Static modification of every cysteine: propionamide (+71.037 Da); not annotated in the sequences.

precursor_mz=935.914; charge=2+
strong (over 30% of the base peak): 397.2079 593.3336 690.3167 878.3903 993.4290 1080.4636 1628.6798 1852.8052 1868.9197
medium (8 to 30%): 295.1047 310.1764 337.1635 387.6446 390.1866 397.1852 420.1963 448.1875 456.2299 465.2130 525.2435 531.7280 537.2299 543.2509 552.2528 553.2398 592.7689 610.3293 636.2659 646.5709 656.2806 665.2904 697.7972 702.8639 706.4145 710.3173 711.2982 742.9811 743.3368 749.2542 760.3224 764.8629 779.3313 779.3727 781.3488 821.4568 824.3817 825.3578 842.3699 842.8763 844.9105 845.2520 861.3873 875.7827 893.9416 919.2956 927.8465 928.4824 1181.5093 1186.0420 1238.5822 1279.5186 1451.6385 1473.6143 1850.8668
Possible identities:
* ELAGGDFTSPDASASSCGK | 99%
PTMs: only the fixed ones | Formula: C76H119N21O32S | Calculated mass: 1869.8051 Da | Matched intensity: 35% | Protein: Neurabin-1 (PPP1R9A, Q9ULJ8) | Protein positions: 363-381 | Species: Homo sapiens | Measured neutral mass: 1869.813 Da
Identified fragments: y4-NH3 448.1875, y4 465.2130, y11-H2O^2 531.7280, b6 543.2509, y5 552.2528, y13-NH3^2 656.2806, b7 690.3167, y7 710.3173, y16^2 779.3313, y8 781.3488, b9 878.3903, y10 993.4290, y11 1080.4636, y12 1181.5093, y17 1628.6798

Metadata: In terms of species, the sample is from Homo sapiens. Sample conditions: material: cerebral cortex; clinical group: Alzheimer disease; extract: sarkosyl-insoluble fraction. The protease here was trypsin. MS instrument: timsTOF Pro.